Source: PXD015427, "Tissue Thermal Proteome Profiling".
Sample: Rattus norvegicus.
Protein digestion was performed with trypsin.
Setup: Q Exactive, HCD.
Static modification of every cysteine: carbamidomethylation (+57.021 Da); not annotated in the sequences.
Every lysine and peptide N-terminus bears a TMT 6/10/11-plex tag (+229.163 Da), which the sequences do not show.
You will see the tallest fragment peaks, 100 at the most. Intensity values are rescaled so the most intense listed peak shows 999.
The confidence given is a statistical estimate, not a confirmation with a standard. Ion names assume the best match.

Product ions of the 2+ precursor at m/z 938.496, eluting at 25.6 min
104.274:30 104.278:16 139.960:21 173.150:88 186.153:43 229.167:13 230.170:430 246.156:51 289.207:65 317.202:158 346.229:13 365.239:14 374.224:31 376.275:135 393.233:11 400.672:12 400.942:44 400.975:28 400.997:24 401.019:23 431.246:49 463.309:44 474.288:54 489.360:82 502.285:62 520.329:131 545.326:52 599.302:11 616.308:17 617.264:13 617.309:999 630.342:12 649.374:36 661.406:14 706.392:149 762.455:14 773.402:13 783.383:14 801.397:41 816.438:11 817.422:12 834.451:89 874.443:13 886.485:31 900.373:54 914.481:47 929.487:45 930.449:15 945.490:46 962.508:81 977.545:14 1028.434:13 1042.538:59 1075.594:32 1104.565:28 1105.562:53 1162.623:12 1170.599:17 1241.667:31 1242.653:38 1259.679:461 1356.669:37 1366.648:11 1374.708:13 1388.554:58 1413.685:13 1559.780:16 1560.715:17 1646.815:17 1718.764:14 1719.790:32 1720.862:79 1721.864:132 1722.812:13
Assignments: 230.170 intact tag | 289.207 a1 | 317.202 b1 | 346.229 a2 | 374.224 b2 | 376.275 y1 | 431.246 b3 | 463.309 y2 | 474.288 a4 | 502.285 b4 | 520.329 y3 | 599.302 b5-H2O | 617.309 b5 | 630.342 y10 2+ | 649.374 y4 | 706.392 y5 | 773.402 a7 | 783.383 b7-H2O | 801.397 b7 | 816.438 y6-H2O | 817.422 y6-NH3 | 834.451 y6 | 886.485 a8 | 914.481 b8 | 929.487 precursor-H2O 2+ | 945.490 y7-NH3 | 962.508 y7 | 1042.538 b9 | 1075.594 y8 | 1162.623 y9 | 1170.599 b10 | 1241.667 y10-H2O | 1242.653 y10-NH3 | 1259.679 y10 | 1356.669 b12 | 1374.708 y11 | 1413.685 b13 | 1559.780 y14
Suggested sequence: SGGADPSLQQGEGSK (confidence 99%)
Molecular formula: C72[13C]8H132N20[15N]2O29
Monoisotopic mass: 1874.9740 Da
Explained intensity: 75%
Cleavages seen: 14 of 14
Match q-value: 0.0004
Residues the ladder does not order: none